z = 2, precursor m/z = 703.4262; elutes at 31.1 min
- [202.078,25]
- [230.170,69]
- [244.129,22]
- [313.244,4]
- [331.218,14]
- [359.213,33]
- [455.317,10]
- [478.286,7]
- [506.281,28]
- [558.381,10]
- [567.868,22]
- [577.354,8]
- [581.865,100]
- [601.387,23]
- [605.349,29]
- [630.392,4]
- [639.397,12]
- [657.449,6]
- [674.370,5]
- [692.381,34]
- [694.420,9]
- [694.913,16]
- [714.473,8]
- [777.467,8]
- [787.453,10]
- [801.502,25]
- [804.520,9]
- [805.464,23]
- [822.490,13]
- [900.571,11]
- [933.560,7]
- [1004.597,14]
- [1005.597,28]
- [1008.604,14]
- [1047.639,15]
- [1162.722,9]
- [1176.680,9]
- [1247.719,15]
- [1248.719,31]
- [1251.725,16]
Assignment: (+229.16)-EFVSIK(+229.16)PQ
Assignment confidence: high
Next best: none in contention
Molecular formula: C60[13C]8H110N12[15N]2O17 | Calculated mass: 1404.8382 Da | Share of listed intensity explained: 71% | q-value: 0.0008
Ions assigned: {"y2": 244.129, "y3": 601.387, "y4": 714.473, "y5": 801.502, "y6": 900.571, "y7": 1047.639, "b1": 359.213, "b2": 506.281, "b3": 605.349, "b4": 692.381, "b5": 805.464, "b6": 1162.722, "b6++": 581.865, "b7++": 630.392, "b4-H2O": 674.370, "b5-H2O": 787.453, "a1": 331.218, "a2": 478.286, "a3": 577.354, "a5": 777.467, "precursor-H2O++": 694.420, "precursor-NH3++": 694.913, "internal K(+229.16)P": 455.317, "internal SIK(+229.16)": 558.381, "internal VSIK(+229.16)": 657.449, "whole tag": 230.170}

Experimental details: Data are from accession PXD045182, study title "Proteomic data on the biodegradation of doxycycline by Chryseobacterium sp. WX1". Organism of origin: Chryseobacterium sp. P567. The sample: strain: WX1; material: cells; time: 24 h; medium: doxycycline degradation medium. The proteins were cleaved with trypsin. The peptide ions were fragmented by HCD; the mass spectrometer was Orbitrap Exploris 480.